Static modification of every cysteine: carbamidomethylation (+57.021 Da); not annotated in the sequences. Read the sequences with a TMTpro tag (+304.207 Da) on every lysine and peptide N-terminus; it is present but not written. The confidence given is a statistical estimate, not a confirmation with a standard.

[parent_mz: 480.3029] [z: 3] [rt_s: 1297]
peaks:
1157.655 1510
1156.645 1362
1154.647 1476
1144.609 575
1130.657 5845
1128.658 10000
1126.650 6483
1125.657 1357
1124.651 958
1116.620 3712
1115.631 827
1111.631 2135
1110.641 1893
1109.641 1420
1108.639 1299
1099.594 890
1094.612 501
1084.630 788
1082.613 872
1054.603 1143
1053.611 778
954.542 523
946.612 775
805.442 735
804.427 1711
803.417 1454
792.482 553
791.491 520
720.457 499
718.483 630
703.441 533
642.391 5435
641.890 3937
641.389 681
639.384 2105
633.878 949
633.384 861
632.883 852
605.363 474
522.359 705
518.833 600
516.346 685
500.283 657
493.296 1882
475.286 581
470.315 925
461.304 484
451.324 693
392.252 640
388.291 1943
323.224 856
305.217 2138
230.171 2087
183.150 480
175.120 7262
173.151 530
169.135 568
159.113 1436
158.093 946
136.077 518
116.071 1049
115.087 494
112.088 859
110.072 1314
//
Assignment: STPLKER
How sure: 90%
Mods: only the fixed ones | Molecular formula: C51[13C]14H113N13[15N]4O18 | Calculated monoisotopic mass: 1437.8801 Da | Precursor error: +4.7 ppm | Matched intensity: 17% | Bonds covered: 4 of 6 | Organism: Mus musculus | Residues whose order the peaks leave open: P3-L4, K5-E6
Ion assignments: R-NH3 immonium = 112.088 | y1-NH3 = 158.093 | y1 = 175.120 | intact tag = 305.217 | b1 = 392.252 | b2-H2O = 475.286 | b2 = 493.296 | b6²⁺ = 632.883 | b6²⁺ isotope = 633.384 | b4 = 703.441 | y5 = 946.612

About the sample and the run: The sample material stems from Mus musculus. Conditions of this sample: material: medial prefrontal cortex. The proteins were cleaved with trypsin. Which instrument? Orbitrap Fusion Lumos.